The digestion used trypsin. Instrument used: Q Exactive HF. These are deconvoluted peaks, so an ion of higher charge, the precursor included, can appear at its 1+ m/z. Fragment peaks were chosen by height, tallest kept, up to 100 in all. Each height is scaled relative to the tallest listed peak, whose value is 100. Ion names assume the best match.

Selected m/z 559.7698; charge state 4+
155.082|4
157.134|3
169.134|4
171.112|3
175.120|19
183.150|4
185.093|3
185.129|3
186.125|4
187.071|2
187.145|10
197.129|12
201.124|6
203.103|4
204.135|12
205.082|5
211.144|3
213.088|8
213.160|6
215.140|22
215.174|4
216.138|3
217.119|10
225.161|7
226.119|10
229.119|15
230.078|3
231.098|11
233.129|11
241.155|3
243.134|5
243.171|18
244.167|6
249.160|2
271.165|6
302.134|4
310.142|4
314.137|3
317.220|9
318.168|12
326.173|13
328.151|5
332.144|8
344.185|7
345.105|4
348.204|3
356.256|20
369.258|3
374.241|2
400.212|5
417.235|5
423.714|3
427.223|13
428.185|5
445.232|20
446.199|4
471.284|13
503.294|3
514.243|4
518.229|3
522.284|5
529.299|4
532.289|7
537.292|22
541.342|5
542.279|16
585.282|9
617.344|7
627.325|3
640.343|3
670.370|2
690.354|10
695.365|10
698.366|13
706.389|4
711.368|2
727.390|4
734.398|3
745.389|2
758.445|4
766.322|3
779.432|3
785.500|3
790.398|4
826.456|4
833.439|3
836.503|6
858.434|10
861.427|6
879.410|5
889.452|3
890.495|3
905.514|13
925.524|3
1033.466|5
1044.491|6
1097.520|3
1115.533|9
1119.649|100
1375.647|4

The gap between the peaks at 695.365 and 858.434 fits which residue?
Peak-to-peak difference 163.069; matches tyrosine (Y), residue mass 163.063.

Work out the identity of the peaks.
m/z 175.120: y1+ +R
m/z 537.292: y4+ +PQH
m/z 695.365: y6+ +GT
m/z 858.434: y7+ +Y
m/z 1044.491: y9+ +GE
m/z 1115.533: y10+ +A
m/z 1375.647: y12+ +PY
m/z 514.243: b5+
m/z 585.282: b6+ +A
m/z 698.366: b7+ +L
m/z 861.427: b8+ +Y
m/z 1097.520: y10-H2O+
m/z 670.370: a7+
m/z 833.439: a8+

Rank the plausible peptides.
ASAHFALYPYAGEYGTPQHR, 99%

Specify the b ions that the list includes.
b5, b6, b7 and b8.

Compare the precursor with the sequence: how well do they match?
Error in ppm: +0.2 (calculated m/z 559.7697).

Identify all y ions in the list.
y1, y4, y6, y7, y9, y10 and y12.